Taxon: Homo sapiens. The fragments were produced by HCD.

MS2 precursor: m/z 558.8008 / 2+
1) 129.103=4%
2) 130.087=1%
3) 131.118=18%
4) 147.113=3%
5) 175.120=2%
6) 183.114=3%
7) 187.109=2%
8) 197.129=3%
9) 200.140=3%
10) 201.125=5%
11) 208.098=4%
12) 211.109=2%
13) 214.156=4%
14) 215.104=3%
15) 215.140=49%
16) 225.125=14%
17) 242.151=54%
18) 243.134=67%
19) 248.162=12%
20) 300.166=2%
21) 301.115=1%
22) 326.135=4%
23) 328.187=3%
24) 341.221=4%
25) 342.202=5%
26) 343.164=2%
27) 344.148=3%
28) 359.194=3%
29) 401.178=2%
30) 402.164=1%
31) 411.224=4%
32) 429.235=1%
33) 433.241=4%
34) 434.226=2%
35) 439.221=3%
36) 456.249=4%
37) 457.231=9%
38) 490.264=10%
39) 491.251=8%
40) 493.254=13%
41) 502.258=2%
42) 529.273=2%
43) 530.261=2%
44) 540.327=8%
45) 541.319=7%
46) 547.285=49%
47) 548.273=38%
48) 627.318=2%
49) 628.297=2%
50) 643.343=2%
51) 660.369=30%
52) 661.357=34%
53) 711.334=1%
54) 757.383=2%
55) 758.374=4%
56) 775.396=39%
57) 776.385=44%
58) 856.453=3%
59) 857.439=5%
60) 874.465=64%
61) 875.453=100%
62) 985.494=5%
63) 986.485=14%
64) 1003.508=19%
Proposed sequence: IQ(deam)VDIGGGQTK
Certainty: very strong
Mods: deamidation on Q2 | Elemental formula: C47H81N13O18 | Organism: Homo sapiens | Measured neutral mass: 1115.587 Da
Fragment annotation: 243.134 (b2) | 874.465 (y9) | 215.140 (a2) | 547.285 (y6) | 775.396 (y8) | 660.369 (y7) | 1003.508 (y10) | 986.485 (y10-NH3) | 225.125 (b2-H2O) | 493.254 (y10-H2O++) | 248.162 (y2) | 490.264 (y5) | 457.231 (b4) | 342.202 (b3) | 985.494 (y10-H2O) | 857.439 (y9-NH3) | 433.241 (y4) | 129.103 (y1-H2O) | 758.374 (y8-NH3) | 147.113 (y1) | 215.104 (int(VD)) | 344.148 (int(Q(deam)VD)) | 856.453 (y9-H2O) | 439.221 (b4-H2O) | 359.194 (y3-NH3) | 328.187 (int(VDI)) | 530.261 (y6-NH3) | 502.258 (y10++) | 529.273 (y6-H2O) | 343.164 (int(DIGG)) | 643.343 (y7-NH3) | 187.109 (int(VD-CO)) | 757.383 (y8-H2O) | 130.087 (y1-NH3) | 429.235 (a4)